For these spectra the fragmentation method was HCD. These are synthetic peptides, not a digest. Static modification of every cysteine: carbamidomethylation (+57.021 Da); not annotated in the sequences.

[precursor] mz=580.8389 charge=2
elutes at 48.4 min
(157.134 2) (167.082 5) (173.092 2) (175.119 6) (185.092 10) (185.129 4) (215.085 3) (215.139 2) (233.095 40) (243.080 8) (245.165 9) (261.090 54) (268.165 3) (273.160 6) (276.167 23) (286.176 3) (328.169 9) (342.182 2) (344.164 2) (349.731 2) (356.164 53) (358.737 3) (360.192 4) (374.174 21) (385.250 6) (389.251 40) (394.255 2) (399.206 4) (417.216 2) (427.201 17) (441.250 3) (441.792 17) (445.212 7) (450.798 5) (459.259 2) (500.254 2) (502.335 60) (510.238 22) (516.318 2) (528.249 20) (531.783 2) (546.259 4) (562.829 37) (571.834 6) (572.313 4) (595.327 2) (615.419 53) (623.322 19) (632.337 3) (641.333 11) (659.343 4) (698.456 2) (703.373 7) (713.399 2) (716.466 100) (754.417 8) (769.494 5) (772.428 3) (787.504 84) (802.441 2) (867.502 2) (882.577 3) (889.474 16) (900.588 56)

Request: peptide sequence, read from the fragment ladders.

The precursor at m/z 580.8389, charge 2+, has a neutral mass of 1159.663 Da.

Reading from the C-terminal end, the y series starts at water plus a proton (19.018):
y1 175.119: +156.101 = R
y2 276.167: +101.048 = T
y3 389.251: +113.084 = L/I
y4 502.335: +113.084 = L/I
y5 615.419: +113.084 = L/I
y6 716.466: +101.047 = T
y7 787.504: +71.038 = A
y8 900.588: +113.084 = L/I
How far from the last y ion to MH+? 260.08 = maybe E + M; order not shown

b series, N-terminal end first, starting from the mass of a proton (1.007):
b2 261.090: +260.083 = maybe E + M; order not shown
b3 374.174: +113.084 = L/I
b4 445.212: +71.038 = A
b5 546.259: +101.047 = T
b6 659.343: +113.084 = L/I
b7 772.428: +113.085 = L/I
From the final b ion to the whole peptide (MH+ minus water): 370.23 = a gap that this step does not resolve

Reading, N- to C-terminus: <gap 260.083>LATLLLTR (unresolved stretches are given as masses). Each L may be isoleucine.

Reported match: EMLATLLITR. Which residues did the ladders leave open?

EM accounts for the 260.083 gap (calc. 260.083).
The peptide's calculated mass is 1159.663 Da.

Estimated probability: 0.99
Marked peaks:
716.47 y6
787.50 y7
502.34 y4
900.59 y8
261.09 b2
615.42 y5
356.16 b3-H2O
389.25 y3
233.10 a2
276.17 y2
374.17 b3
528.25 b5-H2O
427.20 b4-H2O
441.79 y8-H2O 2+
641.33 b6-H2O
243.08 b2-H2O
754.42 b7-H2O
445.21 b4
571.83 prec-H2O 2+
385.25 y7-H2O 2+
175.12 y1
450.80 y8 2+
769.49 y7-H2O
185.13 int(LA)
659.34 b6
546.26 b5
358.74 y6 2+
286.18 int(LAT)
268.17 int(LAT-H2O)
882.58 y8-H2O
772.43 b7
516.32 y9 2+
215.14 int(TL)
173.09 int(AT)
157.13 int(LA-CO)
417.22 a4
349.73 y6-H2O 2+
394.26 y7 2+
867.50 b8-H2O
698.46 y6-H2O